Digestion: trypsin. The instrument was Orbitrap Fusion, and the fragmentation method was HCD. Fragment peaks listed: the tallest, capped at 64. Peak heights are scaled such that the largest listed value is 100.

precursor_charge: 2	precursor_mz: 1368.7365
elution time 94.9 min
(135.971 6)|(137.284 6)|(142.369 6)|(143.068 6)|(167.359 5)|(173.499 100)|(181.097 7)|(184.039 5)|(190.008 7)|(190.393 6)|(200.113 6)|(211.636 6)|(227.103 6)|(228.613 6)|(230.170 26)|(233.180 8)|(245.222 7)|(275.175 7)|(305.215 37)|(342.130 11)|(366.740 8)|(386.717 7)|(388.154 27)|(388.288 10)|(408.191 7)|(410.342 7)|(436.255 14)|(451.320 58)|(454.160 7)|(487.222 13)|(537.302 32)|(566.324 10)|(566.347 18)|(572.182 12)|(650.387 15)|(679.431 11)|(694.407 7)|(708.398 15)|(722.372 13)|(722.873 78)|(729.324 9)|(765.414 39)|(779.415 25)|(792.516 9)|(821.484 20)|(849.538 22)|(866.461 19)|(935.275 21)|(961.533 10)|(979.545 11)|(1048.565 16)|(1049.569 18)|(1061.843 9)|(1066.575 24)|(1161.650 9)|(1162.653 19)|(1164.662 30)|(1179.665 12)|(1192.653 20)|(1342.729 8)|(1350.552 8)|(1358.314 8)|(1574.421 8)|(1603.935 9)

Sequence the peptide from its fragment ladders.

The precursor appears at m/z 1368.7365 with charge 2+; its neutral mass is 2735.458 Da.

y series, read from the C-terminus, starting from water plus a proton (19.018):
y1 451.320: +432.302 = K(+304.21)
y2 566.347: +115.027 = D
y3 679.431: +113.084 = L/I
y4 792.516: +113.085 = L/I
y5 849.538: +57.022 = G
y? 1164.662: +315.124 = a gap consistent with E + W
What is left from the last y ion to MH+: 1571.80 = unidentified residues

b series | from N-terminus | start H+ (1.007):
b1 436.255: +435.248 = M with the terminal +304.21
b2 537.302: +101.047 = T
b3 650.387: +113.085 = L/I
b4 765.414: +115.027 = D
b5 866.461: +101.047 = T
b6 979.545: +113.084 = L/I
b7 1066.575: +87.030 = S
b8 1179.665: +113.090 = L/I
b9 1342.729: +163.064 = Y

Given the precursor mass, the b ion at 1342.729 and the y ion at 1164.662 break bonds that are 230.08 apart: a gap consistent with E + T

Sequence with mass gaps: (+304.21)-MTLDTLSLY<gap 230.08><gap 315.124>GLLDK(+304.21). L is written for L/I.

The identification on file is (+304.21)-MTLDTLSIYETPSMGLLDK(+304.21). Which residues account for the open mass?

Gap 230.08 -> ET (230.090)
Gap 315.124 -> PSM (315.125)
Whole peptide: calculated 2735.462 Da, measured 2735.458.

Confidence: confident
Ion assignments: 305.215 intact tag, 436.255 b1, 451.320 y1, 537.302 b2, 566.347 y2, 650.387 b3, 679.431 y3, 765.414 b4, 779.415 y11^2, 792.516 y4, 849.538 y5, 866.461 b5, 961.533 b6-H2O, 979.545 b6, 1048.565 b7-H2O, 1049.569 b7-H2O+i, 1066.575 b7, 1161.650 b8-H2O, 1164.662 y8, 1179.665 b8, 1342.729 b9
Likely also present: (+304.21)-NFAALLEEHDIFVPEDDDDDD (2+, m/z 1369.61): 566.324 b2, 708.398 b4, 821.484 b5, 935.275 y8, 1192.653 b8